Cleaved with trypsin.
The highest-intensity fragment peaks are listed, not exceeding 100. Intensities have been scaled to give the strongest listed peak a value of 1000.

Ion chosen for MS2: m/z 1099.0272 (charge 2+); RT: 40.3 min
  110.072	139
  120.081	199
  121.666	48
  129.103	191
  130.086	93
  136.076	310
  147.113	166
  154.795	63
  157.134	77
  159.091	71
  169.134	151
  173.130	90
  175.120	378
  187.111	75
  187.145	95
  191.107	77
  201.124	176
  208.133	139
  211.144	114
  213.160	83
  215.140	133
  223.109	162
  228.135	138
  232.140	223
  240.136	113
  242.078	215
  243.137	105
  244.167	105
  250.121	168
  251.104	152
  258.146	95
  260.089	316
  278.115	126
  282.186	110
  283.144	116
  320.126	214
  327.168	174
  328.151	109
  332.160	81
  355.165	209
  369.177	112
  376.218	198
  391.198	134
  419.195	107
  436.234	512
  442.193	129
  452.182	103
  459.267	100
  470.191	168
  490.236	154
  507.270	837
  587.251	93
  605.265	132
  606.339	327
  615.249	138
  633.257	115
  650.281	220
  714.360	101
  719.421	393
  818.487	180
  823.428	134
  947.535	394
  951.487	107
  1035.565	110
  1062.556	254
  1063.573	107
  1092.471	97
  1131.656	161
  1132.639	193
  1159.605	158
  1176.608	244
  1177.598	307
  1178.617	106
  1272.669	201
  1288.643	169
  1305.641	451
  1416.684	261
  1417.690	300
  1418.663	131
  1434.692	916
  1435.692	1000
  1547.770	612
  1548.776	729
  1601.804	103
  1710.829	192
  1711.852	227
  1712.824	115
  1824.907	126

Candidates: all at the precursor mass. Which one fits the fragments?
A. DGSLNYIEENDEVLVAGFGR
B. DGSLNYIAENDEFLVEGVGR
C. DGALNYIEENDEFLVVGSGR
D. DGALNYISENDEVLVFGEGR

Result: A, DGSLNYIEENDEVLVAGFGR. b and y ions with a match: 17 for A, 8 for B, 2 for C and 2 for D.

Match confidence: 99%
Identified fragments:
immonium F: 120.081
immonium Y: 136.076
internal SL-CO: 173.130
y1: 175.120
internal SL: 201.124
internal VL: 213.160
internal IE-CO: 215.140
internal LN: 228.135
y2: 232.140
internal GSL-H2O: 240.136
b3-H2O: 242.078
internal IE: 243.137
internal NY-CO: 250.121
internal GSL: 258.146
b3: 260.089
internal NY: 278.115
b4-H2O: 355.165
internal LNY: 391.198
y4: 436.234
b5-NH3: 470.191
y5-NH3: 490.236
y5: 507.270
y6: 606.339
b6-NH3: 633.257
b6: 650.281
y7: 719.421
y8: 818.487
y9: 947.535
y10: 1062.556
y11: 1176.608
y12: 1305.641
y13-H2O: 1416.684
y13-H2O isotope: 1417.690
y13: 1434.692
y13 isotope: 1435.692
y14: 1547.770
y14 isotope: 1548.776
y15: 1710.829
y16: 1824.907